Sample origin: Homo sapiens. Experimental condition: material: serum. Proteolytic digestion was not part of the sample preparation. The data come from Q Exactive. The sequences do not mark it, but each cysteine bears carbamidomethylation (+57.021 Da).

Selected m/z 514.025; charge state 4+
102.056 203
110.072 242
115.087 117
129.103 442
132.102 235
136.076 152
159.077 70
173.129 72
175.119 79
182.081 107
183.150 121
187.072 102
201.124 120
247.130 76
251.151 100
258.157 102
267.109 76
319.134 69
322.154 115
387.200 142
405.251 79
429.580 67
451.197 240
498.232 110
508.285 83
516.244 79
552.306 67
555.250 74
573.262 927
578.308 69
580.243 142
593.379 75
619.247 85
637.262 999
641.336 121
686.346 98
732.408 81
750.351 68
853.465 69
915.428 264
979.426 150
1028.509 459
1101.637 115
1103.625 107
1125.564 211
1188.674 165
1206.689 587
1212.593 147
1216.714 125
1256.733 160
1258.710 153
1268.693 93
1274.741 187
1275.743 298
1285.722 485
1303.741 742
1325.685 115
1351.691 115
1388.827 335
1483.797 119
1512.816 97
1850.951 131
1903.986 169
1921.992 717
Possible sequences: {"KLHELQEKLSPLGEEM[+15.9949]R": 0.99}
Modified residues: oxidation on M16
Monoisotopic mass: 2052.0674 Da
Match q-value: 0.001
Protein match: Apolipoprotein A-I (APOA1, P02647)
Precursor neutral mass: 2052.071 Da
Labelled peaks:
102.06 → E immonium
110.07 → H immonium
175.12 → y1
258.16 → y2-CH4SO
319.13 → y5++
322.15 → y2
387.20 → y3-CH4SO
451.20 → y3
508.29 → b4
516.24 → y4-CH4SO
573.26 → y5-CH4SO
580.24 → y4
619.25 → y5-H2O
637.26 → y5
686.35 → y6-CH4SO
732.41 → b6-NH3
750.35 → y6
1101.64 → b9-H2O
1188.67 → b10-H2O
1206.69 → b10
1275.74 → a11
1285.72 → b11-H2O
1303.74 → b11